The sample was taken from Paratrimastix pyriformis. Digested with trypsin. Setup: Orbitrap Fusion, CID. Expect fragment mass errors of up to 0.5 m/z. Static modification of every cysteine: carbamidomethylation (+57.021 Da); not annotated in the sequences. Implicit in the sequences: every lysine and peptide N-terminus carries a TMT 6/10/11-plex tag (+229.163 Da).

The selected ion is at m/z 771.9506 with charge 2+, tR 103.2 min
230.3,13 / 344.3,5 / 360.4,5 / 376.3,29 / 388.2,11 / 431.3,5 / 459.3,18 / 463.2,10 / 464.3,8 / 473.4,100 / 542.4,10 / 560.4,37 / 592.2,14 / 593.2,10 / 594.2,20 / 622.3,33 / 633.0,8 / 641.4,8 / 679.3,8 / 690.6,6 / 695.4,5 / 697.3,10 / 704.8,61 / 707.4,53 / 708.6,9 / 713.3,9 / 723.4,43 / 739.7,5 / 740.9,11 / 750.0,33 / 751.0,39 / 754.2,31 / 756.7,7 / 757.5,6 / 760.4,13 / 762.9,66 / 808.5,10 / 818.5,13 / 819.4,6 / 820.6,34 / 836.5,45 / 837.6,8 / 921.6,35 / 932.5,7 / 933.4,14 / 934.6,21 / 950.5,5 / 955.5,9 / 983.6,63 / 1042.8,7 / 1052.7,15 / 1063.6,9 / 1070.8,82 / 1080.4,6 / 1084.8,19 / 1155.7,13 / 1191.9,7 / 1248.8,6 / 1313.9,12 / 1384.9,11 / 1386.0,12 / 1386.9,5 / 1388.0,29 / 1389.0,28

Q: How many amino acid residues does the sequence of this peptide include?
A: It contains 10 residues.

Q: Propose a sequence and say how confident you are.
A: GTAYTLFSPK - 99%

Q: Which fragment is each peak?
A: a_2 360.4; y_1 376.3; b_2 388.2; a_3 431.3; b_3 459.3; y_2 473.4; y_3-H2O 542.4; y_3 560.4; b_4 622.3; a_5 695.4; y_4 707.4; b_5 723.4; p-H2O++ 762.9; a_6 808.5; b_6-H2O 818.5; b_6-H2O iso1 819.4; y_5 820.6; b_6 836.5; b_6 iso1 837.6; y_6 921.6; a_7 955.5; b_7 983.6; a_8 1042.8; b_8-H2O 1052.7; y_7 1084.8; y_8 1155.7

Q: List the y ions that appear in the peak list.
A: y1, y2, y3, y4, y5, y6, y7 and y8.

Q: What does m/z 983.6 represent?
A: That's b_7 at m/z 983.6, in other words the first 7 residues (GTAYTLF), charge 1+.

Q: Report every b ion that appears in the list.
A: b2, b3, b4, b5, b6 and b7.